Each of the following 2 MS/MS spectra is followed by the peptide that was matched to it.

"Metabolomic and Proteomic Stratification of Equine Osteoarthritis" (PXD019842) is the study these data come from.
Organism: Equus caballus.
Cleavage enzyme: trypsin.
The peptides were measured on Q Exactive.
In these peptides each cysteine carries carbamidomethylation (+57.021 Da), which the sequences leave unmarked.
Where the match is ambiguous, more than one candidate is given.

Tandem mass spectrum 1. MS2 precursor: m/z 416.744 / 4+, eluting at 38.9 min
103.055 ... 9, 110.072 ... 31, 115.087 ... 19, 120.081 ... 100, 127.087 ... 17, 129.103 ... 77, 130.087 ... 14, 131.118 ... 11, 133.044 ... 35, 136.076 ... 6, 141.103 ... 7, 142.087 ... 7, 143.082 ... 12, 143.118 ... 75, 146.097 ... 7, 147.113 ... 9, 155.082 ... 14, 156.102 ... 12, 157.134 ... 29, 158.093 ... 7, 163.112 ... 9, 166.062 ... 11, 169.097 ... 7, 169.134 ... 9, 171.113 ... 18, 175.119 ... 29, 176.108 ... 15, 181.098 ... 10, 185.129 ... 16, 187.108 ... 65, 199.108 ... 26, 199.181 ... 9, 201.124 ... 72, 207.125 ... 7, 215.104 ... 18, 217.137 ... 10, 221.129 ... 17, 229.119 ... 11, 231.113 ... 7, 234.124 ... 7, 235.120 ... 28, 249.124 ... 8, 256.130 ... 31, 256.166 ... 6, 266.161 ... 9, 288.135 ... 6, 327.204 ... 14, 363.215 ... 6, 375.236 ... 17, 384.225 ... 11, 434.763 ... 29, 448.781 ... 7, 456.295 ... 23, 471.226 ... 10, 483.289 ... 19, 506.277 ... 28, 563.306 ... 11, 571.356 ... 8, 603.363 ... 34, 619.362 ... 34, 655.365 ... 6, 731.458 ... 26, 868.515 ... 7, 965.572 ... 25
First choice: GLIAALCPHKFPALR (confidence 99%)
Explained intensity: 38% | From protein: Monocyte differentiation antigen CD14 (CD14, Q9TTT3) | Species: Equus caballus | Order taken from the database: G1-L2, I3-A4, A5-L6, P12-L14
Marked peaks: [(110.07, "imm. H"), (120.08, "imm. F"), (133.04, "imm. C(cam)"), (143.12, "a2"), (158.09, "y1-NH3"), (171.11, "b2"), (175.12, "y1"), (256.17, "internal IAA"), (363.22, "internal PHK"), (434.76, "y7++"), (456.30, "y4"), (483.29, "y8++"), (563.31, "y9++"), (603.36, "y5"), (655.37, "y11++"), (731.46, "y6"), (868.52, "y7"), (965.57, "y8")]

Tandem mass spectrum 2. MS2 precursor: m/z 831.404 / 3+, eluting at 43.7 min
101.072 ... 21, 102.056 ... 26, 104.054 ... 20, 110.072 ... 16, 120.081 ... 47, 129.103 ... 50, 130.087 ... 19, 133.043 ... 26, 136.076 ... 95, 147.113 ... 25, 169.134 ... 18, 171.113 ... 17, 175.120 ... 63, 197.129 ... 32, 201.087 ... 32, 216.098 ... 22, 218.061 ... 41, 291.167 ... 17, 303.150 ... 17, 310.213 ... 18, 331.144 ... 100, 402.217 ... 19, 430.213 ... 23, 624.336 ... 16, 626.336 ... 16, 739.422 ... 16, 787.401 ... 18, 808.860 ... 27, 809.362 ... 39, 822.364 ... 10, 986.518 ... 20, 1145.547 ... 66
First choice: CGLVPVLAENYMPTDGNEQLGSK (confidence 90%)
Explained intensity: 74% | From protein: Transferrin (TF, F6PKE1) | Species: Equus caballus | Order taken from the database: C1-G2, P5-V6, A8-M12, P13-L20, G21-S22
Marked peaks: [(101.07, "imm. Q"), (102.06, "imm. E"), (104.05, "imm. M"), (129.10, "y1-H2O"), (130.09, "y1-NH3"), (133.04, "a1"), (136.08, "imm. Y"), (147.11, "y1"), (169.13, "internal VP-CO"), (171.11, "internal GL"), (197.13, "internal VP"), (201.09, "internal AE"), (218.06, "b2"), (291.17, "y3"), (303.15, "a3"), (310.21, "internal LVP"), (331.14, "b3"), (402.22, "a4"), (430.21, "b4"), (624.34, "internal PVLAEN"), (626.34, "b6"), (739.42, "b7"), (1145.55, "y11")]